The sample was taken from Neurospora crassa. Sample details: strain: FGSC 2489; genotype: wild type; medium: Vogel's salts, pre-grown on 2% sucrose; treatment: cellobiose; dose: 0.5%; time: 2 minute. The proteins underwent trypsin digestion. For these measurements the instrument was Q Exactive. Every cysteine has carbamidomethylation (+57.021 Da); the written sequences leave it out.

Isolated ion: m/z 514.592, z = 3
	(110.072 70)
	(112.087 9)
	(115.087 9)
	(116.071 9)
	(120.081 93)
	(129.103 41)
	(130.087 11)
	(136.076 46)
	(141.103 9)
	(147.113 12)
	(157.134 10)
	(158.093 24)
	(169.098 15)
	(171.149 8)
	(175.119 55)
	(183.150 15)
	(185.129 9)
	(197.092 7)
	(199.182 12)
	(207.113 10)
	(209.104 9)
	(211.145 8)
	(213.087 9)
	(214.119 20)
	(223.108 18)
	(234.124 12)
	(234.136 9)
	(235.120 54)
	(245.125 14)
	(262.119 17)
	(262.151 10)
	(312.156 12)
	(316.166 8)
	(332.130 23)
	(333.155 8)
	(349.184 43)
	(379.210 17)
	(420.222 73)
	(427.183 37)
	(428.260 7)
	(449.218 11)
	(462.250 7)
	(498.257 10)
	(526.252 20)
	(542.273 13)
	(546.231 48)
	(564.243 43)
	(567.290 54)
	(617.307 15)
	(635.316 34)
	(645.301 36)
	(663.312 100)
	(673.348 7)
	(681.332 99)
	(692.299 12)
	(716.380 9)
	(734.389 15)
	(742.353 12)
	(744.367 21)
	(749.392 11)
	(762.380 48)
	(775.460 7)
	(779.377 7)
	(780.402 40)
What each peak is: {"175.12": "y1 +R", "262.15": "y2 +S", "349.18": "y3 +S", "420.22": "y4 +A", "567.29": "y5 +F", "681.33": "y6 +N", "780.40": "y7 +V", "235.12": "b2 +HP", "449.22": "b4 +DV", "564.24": "b5 +D", "663.31": "b6 +V", "762.38": "b7 +V", "158.09": "y1-NH3", "245.13": "y2-NH3", "546.23": "b5-H2O", "645.30": "b6-H2O", "744.37": "b7-H2O", "635.32": "a6", "734.39": "a7", "213.09": "int(PD)", "214.12": "int(VN)", "234.12": "int(NF-CO)", "262.12": "int(NF)", "312.16": "int(PDV)", "333.16": "int(NFA)", "427.18": "int(PDVD)", "526.25": "int(PDVDV)", "110.07": "imm. H", "112.09": "imm. R-NH3", "120.08": "imm. F"}
Best candidate: HPDVDVVVNFASSR 90%
Modifications: none; Theoretical neutral mass: 1540.7634 Da; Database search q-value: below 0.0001; Neutral mass: 1540.754 Da